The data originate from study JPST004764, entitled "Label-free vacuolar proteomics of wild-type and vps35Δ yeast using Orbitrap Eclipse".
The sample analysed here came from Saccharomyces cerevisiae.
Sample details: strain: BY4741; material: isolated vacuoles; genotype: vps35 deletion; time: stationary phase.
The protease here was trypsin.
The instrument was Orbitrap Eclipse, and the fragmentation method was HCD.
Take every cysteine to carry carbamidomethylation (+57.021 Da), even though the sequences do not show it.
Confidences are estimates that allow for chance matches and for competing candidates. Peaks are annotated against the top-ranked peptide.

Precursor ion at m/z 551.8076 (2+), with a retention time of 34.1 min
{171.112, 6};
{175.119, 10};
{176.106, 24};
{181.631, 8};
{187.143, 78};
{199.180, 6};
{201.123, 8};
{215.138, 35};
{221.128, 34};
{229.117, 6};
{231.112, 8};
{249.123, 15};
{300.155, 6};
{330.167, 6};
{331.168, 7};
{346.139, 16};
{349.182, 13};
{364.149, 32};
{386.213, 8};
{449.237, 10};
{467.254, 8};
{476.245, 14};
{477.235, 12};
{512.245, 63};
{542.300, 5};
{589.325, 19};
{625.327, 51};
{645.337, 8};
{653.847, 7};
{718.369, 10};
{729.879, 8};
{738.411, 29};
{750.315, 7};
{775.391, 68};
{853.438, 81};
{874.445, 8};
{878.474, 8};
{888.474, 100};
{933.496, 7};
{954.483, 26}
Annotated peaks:
ion	m/z
y1+ +R	175.119
y4+ +ATE	476.245
y5+ +I	589.325
y6+ +E	718.369
y7+ +G	775.391
y8+ +I	888.474
b2+ +TI	215.138
a2+	187.143
int IGE	300.155
Match: TIIGEIATER
Estimated probability: 99%
Modified residues: none; Molecular formula: C47H83N13O17; Mass error: -2.1 ppm; Matched intensity: 39%; Cleavages seen: 6 of 9; Observed mass: 1101.601 Da; Stretches of unproven order: T1-I2, A7-E9
Further peaks fit a co-eluting peptide: FTDLIYSSR, charge 2, m/z 551.28; its peaks: b2+ 249.123, y3+ 349.182, b3+ 364.149, b4+ 477.235, y4+ 512.245, y5+ 625.327, y6+ 738.411, y7+ 853.438, y8+ 954.483